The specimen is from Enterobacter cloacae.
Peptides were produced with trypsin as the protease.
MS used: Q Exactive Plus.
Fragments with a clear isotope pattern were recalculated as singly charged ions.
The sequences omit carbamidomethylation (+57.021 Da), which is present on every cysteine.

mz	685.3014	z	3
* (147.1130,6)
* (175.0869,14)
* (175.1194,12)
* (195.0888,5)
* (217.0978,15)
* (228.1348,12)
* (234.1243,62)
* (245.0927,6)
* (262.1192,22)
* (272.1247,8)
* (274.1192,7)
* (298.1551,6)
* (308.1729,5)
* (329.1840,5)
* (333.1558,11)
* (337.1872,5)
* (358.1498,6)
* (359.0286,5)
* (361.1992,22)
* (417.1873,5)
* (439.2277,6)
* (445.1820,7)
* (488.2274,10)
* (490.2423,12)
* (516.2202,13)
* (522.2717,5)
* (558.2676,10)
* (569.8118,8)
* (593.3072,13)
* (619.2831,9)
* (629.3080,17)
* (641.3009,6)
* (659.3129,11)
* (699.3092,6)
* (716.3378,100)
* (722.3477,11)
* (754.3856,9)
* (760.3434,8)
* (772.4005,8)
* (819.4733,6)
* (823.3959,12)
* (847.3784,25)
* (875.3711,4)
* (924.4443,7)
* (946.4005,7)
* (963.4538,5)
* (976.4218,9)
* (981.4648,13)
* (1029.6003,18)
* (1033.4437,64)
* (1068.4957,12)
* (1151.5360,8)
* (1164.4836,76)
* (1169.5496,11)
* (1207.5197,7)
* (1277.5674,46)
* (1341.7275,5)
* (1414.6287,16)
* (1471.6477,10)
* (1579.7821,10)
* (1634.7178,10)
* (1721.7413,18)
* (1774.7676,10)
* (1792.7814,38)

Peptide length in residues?
17 residues.

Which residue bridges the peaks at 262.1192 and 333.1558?
A residue mass of 71.0371, that of alanine (A), matches the observed gap of 71.0366.

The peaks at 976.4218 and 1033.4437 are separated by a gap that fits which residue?
The gap is 57.0219, which matches glycine (G), residue mass 57.0215.

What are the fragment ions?
y1 +R (175.1194) | y2 +W (361.1992) | y3 +E (490.2423) | y4 +E (619.2831) | y5 +P (716.3378) | y6 +M (847.3784) | y7 +E (976.4218) | y8 +G (1033.4437) | y9 +M (1164.4836) | y10 +L (1277.5674) | y11 +H (1414.6287) | y12 +G (1471.6477) | y13 +Y (1634.7178) | y14 +S (1721.7413) | y15 +A (1792.7814) | b2 +NF (262.1192) | b3 +A (333.1558) | b11 (1207.5197) | y5-NH3 (699.3092) | y15-H2O (1774.7676) | b2-NH3 (245.0927) | a2 (234.1243) | GH internal (195.0888) | GHL internal (308.1729) | YGH internal (358.1498) | SYGH internal (445.1820)

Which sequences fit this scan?
NFASYGHLMGEMPEEWR
P(correct): 99%
Not ruled out: none close

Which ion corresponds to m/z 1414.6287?
The peak at m/z 1414.6287 comes from y11, that is, the last 11 residues (HLMGEMPEEWR), charge 1+.

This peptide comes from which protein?
Selenide, water dikinase (selD, A0A330GBC3), residues 277 to 293.

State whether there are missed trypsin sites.
None present.